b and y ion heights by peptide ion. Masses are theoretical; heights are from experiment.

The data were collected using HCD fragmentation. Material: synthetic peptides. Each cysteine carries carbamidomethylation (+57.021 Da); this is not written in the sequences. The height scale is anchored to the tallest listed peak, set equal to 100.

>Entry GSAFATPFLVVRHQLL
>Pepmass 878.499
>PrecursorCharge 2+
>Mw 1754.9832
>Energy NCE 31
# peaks
216.098 7 b(3)
363.166 6 b(4)
434.203 11 b(5)
535.251 8 b(6)
611.377 23 y(10)(2+)
661.901 9 y(11)(2+)
666.405 8 y(5)
756.410 11 b(14)(2+)
765.473 12 y(6)
770.954 5 y(13)(2+)
812.952 4 b(15)(2+)
864.541 15 y(7)
977.625 10 y(8)
1124.694 4 y(9)
1221.747 100 y(10)
1322.794 21 y(11)
1393.831 13 y(12)

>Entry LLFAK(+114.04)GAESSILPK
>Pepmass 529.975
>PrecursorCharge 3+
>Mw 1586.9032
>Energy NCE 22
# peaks
227.175 23 b(2)
244.166 9 y(2)
322.703 1 y(6)(2+)
357.250 3 y(3)
374.244 2 b(3)
408.242 2 b(7)(2+)
445.281 1 b(4)
470.334 2 y(4)
472.764 2 b(8)(2+)
557.366 2 y(5)
572.322 9 y(10)(2+)
607.841 12 y(11)(2+)
644.398 8 y(6)
672.880 4 b(12)(2+)
681.375 100 y(12)(2+)
687.419 2 b(5)
737.917 12 y(13)(2+)
773.440 6 y(7)
815.477 1 b(7)
844.477 1 y(8)
901.499 6 y(9)
1118.584 3 b(10)

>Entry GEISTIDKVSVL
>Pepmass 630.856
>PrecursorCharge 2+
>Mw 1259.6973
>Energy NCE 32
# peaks
132.102 56 y(1)
187.071 100 b(2)
231.170 32 y(2)
300.155 41 b(3)
318.202 5 y(3)
387.187 17 b(4)
488.235 8 b(5)
515.774 8 b(10)(2+)
545.366 18 y(5)
601.319 9 b(6)
660.393 54 y(6)
716.346 6 b(7)
773.477 39 y(7)
874.524 38 y(8)
943.509 44 b(9)
961.556 71 y(9)
1030.542 72 b(10)
1074.641 8 y(10)
1129.610 14 b(11)

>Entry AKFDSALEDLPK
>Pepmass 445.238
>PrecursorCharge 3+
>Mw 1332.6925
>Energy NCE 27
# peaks
147.113 9 y(1)
200.139 10 b(2)
244.166 87 y(2)
275.137 3 b(5)(2+)
310.656 3 b(6)(2+)
347.208 2 b(3)
357.250 17 y(3)
357.705 14 y(6)(2+)
462.235 8 b(4)
472.277 39 y(4)
549.267 22 b(5)
601.319 100 y(5)
620.304 67 b(6)
714.403 45 y(6)
733.388 11 b(7)
785.440 3 y(7)
872.472 2 y(8)

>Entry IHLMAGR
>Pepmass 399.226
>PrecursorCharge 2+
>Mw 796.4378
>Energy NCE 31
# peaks
175.119 8 y(1)
232.140 2 y(2)
251.150 57 b(2)
303.178 7 y(3)
342.684 61 y(6)(2+)
364.234 8 b(3)
434.218 50 y(4)
547.302 100 y(5)
684.361 7 y(6)